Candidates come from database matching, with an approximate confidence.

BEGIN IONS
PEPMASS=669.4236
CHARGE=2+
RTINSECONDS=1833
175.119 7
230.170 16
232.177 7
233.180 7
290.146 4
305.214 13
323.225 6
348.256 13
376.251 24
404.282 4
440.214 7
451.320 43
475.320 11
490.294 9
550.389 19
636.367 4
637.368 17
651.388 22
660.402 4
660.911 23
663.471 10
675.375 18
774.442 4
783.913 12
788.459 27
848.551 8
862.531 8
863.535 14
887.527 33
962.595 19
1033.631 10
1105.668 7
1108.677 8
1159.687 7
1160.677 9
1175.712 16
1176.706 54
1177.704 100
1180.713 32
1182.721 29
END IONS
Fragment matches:
m/z 451.320: y1 +K[TMTpro]
m/z 550.389: y2 +V
m/z 663.471: y3 +L
m/z 848.551: y5 +GQ
m/z 962.595: y6 +N
m/z 376.251: b1 +[TMTpro]-A
m/z 490.294: b2 +N
m/z 675.375: b4 +GQ
m/z 788.459: b5 +L
m/z 887.527: b6 +V
m/z 348.256: a1
m/z 660.911: prec-NH3^2
m/z 305.214: intact tag
Proposed peptide: [TMTpro]-ANGQLVK[TMTpro] (prob. 98%)
Modifications: a TMTpro tag on the N-terminus and a TMTpro tag on K7 | Chemical formula: C47[13C]14H106N12[15N]4O16 | Precursor mass error: +0.2 ppm | Cleavages seen: 5 of 6 | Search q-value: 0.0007 | Cleavage: one end was not made by the enzyme | Residues whose order the peaks leave open: G3-Q4

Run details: Taxonomy: Mus musculus. Sample conditions: extract: streptavidin-enriched biotinylated proteins; fraction: fraction 8. The peptides result from digestion with trypsin. Fragmented using HCD.